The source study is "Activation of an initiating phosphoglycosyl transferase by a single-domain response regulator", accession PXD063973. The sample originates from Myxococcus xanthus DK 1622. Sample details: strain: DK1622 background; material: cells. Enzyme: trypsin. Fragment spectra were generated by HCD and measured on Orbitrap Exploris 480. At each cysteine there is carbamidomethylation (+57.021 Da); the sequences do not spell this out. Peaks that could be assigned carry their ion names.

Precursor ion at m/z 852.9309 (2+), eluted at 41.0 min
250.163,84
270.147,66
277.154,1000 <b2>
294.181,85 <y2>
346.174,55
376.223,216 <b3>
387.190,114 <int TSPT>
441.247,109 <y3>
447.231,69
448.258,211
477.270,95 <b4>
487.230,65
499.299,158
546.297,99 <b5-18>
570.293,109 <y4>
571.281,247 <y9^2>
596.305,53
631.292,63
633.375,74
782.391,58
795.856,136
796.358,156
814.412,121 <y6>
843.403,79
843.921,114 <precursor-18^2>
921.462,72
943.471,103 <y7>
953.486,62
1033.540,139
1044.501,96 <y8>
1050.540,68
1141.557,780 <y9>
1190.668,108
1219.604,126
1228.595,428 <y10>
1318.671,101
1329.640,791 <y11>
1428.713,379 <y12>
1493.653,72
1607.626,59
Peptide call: LYVTSPTEMLEFFK
Confidence in the match: firm
Other possibilities: none close
PTMs: none | Chemical formula: C81H121N15O23S | Matched intensity: 70% | Bond coverage: 10 of 13 | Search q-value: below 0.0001 | Organism: Myxococcus xanthus | Neutral mass: 1703.847 Da